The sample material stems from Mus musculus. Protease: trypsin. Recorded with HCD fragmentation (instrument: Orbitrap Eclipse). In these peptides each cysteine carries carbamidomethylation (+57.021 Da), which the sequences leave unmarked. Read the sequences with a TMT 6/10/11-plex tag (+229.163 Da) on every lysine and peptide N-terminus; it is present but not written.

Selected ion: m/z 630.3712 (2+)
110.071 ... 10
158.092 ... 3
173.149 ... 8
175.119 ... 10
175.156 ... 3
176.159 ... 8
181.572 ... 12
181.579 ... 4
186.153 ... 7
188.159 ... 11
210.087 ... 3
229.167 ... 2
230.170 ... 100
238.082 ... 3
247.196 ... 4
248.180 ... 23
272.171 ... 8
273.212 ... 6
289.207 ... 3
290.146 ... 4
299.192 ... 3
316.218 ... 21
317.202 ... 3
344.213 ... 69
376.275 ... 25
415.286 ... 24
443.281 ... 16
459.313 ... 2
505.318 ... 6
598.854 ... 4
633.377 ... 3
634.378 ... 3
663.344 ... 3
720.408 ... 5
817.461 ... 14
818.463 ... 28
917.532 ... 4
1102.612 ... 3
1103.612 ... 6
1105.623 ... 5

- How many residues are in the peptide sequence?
  It has 7 residues.

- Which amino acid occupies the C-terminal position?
  Lysine, written K.

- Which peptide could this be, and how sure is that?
  1. NVPSQEK (very strong, 99%)

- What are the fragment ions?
  230.170 intact tag
316.218 a1
344.213 b1
376.275 y1
415.286 a2
443.281 b2
505.318 y2
633.377 y3
720.408 y4
817.461 y5